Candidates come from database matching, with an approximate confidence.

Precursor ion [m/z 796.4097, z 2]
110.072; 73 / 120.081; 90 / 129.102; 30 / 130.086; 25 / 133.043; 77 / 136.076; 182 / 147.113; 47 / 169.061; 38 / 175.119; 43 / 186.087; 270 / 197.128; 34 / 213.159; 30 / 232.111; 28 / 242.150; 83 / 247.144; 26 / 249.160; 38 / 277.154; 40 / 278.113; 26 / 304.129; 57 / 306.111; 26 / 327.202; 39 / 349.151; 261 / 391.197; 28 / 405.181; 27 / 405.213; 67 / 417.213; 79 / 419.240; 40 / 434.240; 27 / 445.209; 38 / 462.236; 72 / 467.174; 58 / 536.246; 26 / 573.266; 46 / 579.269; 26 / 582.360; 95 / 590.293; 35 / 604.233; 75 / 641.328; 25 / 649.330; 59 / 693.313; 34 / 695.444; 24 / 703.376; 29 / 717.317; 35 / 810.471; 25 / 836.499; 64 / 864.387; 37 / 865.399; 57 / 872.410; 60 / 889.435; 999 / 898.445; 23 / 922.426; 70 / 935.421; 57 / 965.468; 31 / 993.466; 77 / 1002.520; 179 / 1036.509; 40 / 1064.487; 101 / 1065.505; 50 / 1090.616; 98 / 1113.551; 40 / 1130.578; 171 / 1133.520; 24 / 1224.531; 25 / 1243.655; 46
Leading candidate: ANYLQIPVNC(cam)PFR
Probability: 0.99
Calculated mass: 1590.7977 Da
Share of listed intensity explained: 65%
Backbone bonds with an ion: 9 of 12
Order taken from the database: A1-N2, P7-V8, P11-F12
Ions assigned: immonium F = 120.08, immonium C(cam) = 133.04, immonium Y = 136.08, b2-NH3 = 169.06, y1 = 175.12, b2 = 186.09, internal PV = 197.13, internal LQ = 242.15, internal YL-CO = 249.16, internal YL = 277.15, internal NY = 278.11, b3 = 349.15, internal NYL = 391.20, internal YLQ = 405.21, y3 = 419.24, a4 = 434.24, b4-NH3 = 445.21, b4 = 462.24, b5-NH3 = 573.27, y4 = 579.27, b5 = 590.29, y5 = 693.31, b6 = 703.38, y7-NH3 = 872.41, y7 = 889.44, y8 = 1002.52, y9-NH3 = 1113.55, y9 = 1130.58, y10 = 1243.66

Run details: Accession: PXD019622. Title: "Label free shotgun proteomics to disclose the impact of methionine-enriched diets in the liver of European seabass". The analysed material came from Dicentrarchus labrax. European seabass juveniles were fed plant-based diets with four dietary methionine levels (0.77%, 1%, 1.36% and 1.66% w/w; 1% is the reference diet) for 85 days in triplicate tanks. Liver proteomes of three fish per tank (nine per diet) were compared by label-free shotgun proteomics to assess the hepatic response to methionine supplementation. Recorded for this sample: material: liver; time: 85 days of feeding. The enzyme used for digestion was trypsin. Instrument used: Q Exactive.